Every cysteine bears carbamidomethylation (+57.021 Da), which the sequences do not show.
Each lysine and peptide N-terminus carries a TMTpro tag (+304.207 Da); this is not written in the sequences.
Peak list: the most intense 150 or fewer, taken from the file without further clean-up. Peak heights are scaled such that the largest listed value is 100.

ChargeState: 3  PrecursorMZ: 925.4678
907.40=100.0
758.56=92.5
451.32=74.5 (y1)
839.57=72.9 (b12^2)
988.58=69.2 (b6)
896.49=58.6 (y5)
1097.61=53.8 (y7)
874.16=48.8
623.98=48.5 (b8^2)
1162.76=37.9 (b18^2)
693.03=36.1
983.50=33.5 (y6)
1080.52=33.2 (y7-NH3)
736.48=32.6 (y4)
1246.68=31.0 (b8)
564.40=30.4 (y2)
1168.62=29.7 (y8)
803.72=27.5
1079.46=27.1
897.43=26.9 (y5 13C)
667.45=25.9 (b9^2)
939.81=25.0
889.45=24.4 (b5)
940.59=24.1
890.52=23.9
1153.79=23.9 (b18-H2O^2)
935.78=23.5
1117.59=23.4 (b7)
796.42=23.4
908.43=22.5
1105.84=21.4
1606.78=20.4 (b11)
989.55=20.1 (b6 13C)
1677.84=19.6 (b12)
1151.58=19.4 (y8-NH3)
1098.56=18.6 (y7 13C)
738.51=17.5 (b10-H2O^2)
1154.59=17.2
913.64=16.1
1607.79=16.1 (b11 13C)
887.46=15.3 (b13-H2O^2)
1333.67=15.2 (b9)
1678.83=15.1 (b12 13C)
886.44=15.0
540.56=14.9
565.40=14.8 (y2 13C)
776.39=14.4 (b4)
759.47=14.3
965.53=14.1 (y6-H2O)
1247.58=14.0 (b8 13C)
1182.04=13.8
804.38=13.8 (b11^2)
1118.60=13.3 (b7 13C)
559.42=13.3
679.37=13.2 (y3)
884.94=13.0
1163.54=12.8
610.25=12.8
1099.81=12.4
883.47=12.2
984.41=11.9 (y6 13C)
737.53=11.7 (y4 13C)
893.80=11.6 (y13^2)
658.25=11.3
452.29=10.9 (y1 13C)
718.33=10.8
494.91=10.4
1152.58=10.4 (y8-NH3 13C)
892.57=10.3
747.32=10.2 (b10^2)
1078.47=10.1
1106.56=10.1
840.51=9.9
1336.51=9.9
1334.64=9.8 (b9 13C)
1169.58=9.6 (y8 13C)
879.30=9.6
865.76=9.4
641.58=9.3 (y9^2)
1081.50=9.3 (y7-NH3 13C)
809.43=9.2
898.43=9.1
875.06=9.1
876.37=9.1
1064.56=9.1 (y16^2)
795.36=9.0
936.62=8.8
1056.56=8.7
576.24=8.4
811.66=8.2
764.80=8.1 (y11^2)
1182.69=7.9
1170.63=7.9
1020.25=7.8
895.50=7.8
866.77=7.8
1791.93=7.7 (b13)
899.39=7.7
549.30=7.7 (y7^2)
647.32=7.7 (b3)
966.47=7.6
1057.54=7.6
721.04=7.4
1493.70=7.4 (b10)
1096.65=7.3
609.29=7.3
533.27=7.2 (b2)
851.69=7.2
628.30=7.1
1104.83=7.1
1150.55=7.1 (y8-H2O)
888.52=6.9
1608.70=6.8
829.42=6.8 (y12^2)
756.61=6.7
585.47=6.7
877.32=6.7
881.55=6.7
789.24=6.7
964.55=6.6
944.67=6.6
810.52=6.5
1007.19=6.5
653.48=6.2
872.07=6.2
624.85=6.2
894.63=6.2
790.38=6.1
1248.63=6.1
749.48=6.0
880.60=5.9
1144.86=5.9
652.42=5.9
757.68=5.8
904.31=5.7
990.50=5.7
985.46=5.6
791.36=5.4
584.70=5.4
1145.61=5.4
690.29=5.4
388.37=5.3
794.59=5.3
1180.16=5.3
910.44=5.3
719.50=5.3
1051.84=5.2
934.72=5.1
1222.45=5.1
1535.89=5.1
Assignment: EVNELVEESCIANSCGDLK (prob. 0.99)
PTMs: only the fixed ones; Molecular formula: C103[13C]14H194N26[15N]4O42S2; Monoisotopic mass: 2773.3759 Da; Precursor error: +2.0 ppm; Intensity explained: 50%; Bond coverage: 17 of 18; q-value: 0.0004; Precursor neutral mass: 2773.382 Da

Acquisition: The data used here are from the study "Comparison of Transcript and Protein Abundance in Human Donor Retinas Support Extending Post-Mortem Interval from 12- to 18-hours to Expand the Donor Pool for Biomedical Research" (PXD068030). Taxon: Homo sapiens. Digestion: trypsin. These are CID spectra acquired on Orbitrap Eclipse. MS2 resolution: low (0.5 m/z tolerance).